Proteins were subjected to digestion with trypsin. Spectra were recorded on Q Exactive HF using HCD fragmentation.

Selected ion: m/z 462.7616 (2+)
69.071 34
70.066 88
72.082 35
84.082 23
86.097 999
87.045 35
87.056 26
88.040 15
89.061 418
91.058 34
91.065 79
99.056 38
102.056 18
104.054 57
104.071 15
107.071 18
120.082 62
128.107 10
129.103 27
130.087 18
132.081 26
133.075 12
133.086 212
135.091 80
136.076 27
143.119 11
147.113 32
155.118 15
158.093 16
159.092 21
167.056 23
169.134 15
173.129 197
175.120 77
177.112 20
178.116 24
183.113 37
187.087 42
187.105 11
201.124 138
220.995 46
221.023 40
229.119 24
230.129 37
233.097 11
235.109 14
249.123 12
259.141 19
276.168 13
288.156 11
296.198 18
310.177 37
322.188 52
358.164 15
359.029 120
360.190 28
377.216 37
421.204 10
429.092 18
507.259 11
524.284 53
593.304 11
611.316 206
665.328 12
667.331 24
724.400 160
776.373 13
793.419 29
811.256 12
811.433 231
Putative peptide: ISLSFTTR
Confidence: 0.99
Modified residues: none; Mass error: +1.1 ppm; Cleavages seen: 7 of 7
Explained peaks:
175.120,y1+
276.168,y2+
377.216,y3+
524.284,y4+
611.316,y5+
724.400,y6+
811.433,y7+
201.124,b2+
158.093,y1-NH3+
259.141,y2-NH3+
360.190,y3-NH3+
507.259,y4-NH3+
593.304,y5-H2O+
793.419,y7-H2O+
183.113,b2-H2O+
296.198,b3-H2O+
173.129,a2+
235.109,internal SF
249.123,internal FT
288.156,internal SLS
86.097,immonium L/I
120.082,immonium F